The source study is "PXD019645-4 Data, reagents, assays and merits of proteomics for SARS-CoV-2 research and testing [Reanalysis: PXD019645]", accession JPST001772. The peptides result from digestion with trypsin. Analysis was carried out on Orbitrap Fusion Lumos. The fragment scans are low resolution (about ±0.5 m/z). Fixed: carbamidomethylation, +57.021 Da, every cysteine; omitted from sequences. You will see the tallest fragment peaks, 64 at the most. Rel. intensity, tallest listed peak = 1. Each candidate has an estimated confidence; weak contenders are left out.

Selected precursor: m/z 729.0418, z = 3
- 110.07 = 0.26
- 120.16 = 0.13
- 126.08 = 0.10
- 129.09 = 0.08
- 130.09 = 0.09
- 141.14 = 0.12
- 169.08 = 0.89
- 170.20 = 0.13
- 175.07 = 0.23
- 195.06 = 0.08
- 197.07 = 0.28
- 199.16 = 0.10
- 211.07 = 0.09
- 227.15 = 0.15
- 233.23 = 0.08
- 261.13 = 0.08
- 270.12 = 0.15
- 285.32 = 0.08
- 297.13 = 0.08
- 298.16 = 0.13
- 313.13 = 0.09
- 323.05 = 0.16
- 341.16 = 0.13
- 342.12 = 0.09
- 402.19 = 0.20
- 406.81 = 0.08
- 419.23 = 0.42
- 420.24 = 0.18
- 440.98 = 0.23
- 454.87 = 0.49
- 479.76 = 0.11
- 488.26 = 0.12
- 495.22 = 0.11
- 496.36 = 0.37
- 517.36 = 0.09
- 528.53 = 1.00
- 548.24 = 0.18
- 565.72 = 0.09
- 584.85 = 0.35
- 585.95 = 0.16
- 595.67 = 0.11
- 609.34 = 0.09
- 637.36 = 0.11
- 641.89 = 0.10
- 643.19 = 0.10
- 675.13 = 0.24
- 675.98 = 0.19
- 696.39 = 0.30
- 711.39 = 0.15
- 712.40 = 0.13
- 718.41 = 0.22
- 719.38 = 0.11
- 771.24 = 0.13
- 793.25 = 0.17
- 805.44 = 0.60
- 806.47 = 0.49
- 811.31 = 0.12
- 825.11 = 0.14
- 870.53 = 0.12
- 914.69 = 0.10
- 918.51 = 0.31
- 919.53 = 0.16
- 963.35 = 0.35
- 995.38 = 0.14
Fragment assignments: y1 +R at 175.07, y3 +PF at 419.23, y4 +E at 548.24, y6 +GL at 718.41, y7 +S at 805.44, y8 +L at 918.51, y14^2+ at 825.11, y19^3+ at 696.39, b2 +VP at 197.07, b9 at 870.53, y3-NH3 at 402.19, a2 at 169.08, immonium H at 110.07, immonium F at 120.16, y6 M+1 at 719.38, y8 M+1 at 919.53
Matches: {"VPPATAFEGHM[Oxidation]LLSGLEPFR": "90%"}
Modified residues: oxidation on M11
Formula: C100H153N25O28S
Calculated monoisotopic mass: 2184.1038 Da
Explained intensity: 36%
Bond coverage: 10 of 19
Measured neutral mass: 2184.104 Da
Residues whose order the peaks leave open: P3-A6, F7-G9, H10-L12, G15-L16, P18-F19